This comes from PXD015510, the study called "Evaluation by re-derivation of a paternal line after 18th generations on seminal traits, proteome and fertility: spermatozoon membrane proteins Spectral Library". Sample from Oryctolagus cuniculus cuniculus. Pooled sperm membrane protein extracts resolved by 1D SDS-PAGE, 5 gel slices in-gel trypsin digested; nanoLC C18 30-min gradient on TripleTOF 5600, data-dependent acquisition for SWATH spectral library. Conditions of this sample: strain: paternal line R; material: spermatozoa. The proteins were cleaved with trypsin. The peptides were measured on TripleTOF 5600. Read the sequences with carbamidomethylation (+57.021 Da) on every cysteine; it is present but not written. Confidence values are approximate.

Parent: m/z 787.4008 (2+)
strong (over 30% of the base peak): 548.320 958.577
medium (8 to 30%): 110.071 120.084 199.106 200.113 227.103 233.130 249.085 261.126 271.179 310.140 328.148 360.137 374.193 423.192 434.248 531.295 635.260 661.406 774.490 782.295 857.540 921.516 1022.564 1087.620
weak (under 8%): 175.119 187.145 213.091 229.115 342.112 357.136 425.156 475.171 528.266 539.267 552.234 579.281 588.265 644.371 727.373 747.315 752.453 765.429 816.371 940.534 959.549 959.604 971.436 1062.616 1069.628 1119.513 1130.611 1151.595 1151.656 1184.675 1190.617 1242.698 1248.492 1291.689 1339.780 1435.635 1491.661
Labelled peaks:
- 175.119: y(1) +R
- 548.320: y(4) +PYL
- 661.406: y(5) +L
- 774.490: y(6) +L
- 921.516: y(7) +M[Oxidation]
- 1022.564: y(8) +T
- 1151.595: y(9) +E
- 423.192: b(4)
- 552.234: b(5) +E
- 271.179: y(2)-NH3
- 434.248: y(3)-NH3
- 531.295: y(4)-NH3
- 644.371: y(5)-NH3
- 958.577: y(8)-CH4SO
- 1087.620: y(9)-CH4SO
- 1184.675: y(10)-CH4SO
- 635.260: b(6)-H2O
- 782.295: b(7)-H2O
- 199.106: PE-CO internal
- 227.103: PE internal
- 233.130: M[Oxidation]L-CO internal
- 261.126: M[Oxidation]L internal
Matches:
1. [Gln->pyro-Glu]-QVDPETM[Oxidation]LLPYLR (firm)
PTMs: cyclisation to pyroglutamate on the N-terminus and oxidation on M7 | Molecular formula: C71H112N16O22S | Monoisotopic mass: 1572.7858 Da | Precursor error: +0.8 ppm | Share of listed intensity explained: 58% | Bond coverage: 7 of 12 | Source protein: Aldehyde oxidase 1 (AOX1, P80456) | Taxon: Oryctolagus cuniculus | Neutral mass: 1572.787 Da